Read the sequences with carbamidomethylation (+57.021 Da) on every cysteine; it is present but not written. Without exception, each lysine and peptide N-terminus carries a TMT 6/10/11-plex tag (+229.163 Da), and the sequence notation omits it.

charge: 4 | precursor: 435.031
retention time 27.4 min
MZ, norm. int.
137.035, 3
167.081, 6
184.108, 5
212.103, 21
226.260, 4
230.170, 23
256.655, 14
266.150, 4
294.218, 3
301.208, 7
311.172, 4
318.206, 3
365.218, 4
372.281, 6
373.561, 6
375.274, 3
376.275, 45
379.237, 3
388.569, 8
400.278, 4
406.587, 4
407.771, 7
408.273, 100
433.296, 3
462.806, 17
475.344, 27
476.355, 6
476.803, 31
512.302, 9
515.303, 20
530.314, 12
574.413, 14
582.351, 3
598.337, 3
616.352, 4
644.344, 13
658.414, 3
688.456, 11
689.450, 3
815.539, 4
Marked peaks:
y1	376.275
y2	475.344
y3	574.413
y4	688.456
b1++	294.218
b3	815.539
b3++	408.273
b4++	476.803
b4+++	318.206
b6++	582.351
b6+++	388.569
internal PN-CO	184.108
internal PN	212.103
internal PNV	311.172
cleaved tag	230.170
Best candidate: KLDHPNVVK
P(correct): 0.99
Mods: only the fixed ones
Calculated mass: 1736.0917 Da
Bonds covered: 7 of 8
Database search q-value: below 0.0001
Protein: Calcium/calmodulin-dependent protein kinase kinase 2 (CAMKK2, Q96RR4)
Position in protein: 242-250
Taxon: Homo sapiens
Residues the ladder does not order: L2-D3

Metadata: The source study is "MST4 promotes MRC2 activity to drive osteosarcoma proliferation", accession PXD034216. Sample species: Homo sapiens. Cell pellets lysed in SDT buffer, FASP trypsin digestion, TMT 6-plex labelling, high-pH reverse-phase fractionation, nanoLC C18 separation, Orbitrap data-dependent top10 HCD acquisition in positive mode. Experimental condition: strain: SaOS-2; material: osteosarcoma cells; tmt mix: MST4 overexpression and empty vector control, three replicates each. Protease used: trypsin. The instrument in this experiment was Orbitrap Fusion; ions were fragmented by HCD.